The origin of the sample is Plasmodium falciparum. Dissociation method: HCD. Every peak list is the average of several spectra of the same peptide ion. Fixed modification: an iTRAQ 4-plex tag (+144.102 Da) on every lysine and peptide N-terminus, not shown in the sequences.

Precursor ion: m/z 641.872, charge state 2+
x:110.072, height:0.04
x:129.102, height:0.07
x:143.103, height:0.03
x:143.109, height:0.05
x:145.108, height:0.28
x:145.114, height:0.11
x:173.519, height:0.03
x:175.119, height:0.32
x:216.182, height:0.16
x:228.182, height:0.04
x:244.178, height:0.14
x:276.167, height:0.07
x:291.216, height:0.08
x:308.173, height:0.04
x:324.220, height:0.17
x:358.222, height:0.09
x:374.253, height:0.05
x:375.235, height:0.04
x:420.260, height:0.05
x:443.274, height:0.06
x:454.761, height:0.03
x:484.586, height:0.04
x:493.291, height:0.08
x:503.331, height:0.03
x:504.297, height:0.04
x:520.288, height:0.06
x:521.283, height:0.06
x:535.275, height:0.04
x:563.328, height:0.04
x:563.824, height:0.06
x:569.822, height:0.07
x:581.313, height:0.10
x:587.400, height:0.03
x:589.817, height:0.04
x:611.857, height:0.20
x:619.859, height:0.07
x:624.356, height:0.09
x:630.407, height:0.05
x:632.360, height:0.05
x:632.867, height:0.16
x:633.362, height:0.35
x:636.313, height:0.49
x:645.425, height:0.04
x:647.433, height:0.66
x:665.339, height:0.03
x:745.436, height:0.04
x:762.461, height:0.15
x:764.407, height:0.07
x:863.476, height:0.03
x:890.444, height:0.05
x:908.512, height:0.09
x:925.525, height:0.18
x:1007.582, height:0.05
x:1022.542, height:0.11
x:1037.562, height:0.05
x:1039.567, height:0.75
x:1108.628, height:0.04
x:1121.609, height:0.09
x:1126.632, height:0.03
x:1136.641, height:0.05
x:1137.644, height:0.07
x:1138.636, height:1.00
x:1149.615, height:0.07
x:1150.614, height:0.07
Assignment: VNYDKVTR (confident, 99%)
Mods: only the fixed ones; Intensity explained: 60%
Fragment ions:
tag ion 145.108
y1 175.119
a1 216.182
b1 244.178
y2 276.167
y4^2 324.220
b2 358.222
y3 375.235
b5^2 454.761
a3 493.291
b6^2 504.297
y7^2 520.288
b3 521.283
y4-NH3 630.407
precursor-H2O^2 632.867
precursor-NH3^2 633.362
b4 636.313
y4 647.433
int NYDK 665.339
y5-NH3 745.436
y5 762.461
b5 908.512
y6 925.525
b6 1007.582
y7-NH3 1022.542
y7 1039.567
b7 1108.628